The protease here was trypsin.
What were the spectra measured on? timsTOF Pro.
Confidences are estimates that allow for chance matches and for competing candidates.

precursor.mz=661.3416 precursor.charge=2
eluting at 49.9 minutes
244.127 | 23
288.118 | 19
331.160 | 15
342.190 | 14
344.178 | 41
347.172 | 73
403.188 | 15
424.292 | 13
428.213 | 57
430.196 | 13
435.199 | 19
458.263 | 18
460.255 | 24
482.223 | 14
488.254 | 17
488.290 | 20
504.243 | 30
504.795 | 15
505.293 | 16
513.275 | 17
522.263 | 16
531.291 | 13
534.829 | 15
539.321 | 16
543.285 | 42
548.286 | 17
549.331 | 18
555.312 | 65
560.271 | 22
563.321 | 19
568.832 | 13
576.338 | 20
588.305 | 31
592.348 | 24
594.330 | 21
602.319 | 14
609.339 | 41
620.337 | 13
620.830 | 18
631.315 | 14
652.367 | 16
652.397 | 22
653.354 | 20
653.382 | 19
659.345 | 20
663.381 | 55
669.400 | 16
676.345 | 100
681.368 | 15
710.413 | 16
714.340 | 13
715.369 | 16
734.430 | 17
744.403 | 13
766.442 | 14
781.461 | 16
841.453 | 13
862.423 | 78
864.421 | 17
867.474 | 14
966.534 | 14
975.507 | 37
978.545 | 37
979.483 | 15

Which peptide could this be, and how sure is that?
FAQLWQIEMR, 99%

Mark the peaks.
{"435.199": "y(3) +EMR", "548.286": "y(4) +I", "676.345": "y(5) +Q", "862.423": "y(6) +W", "975.507": "y(7) +L", "488.254": "y(7)++", "347.172": "b(3) +FAQ", "460.255": "b(4) +L", "543.285": "y(8)-H2O++"}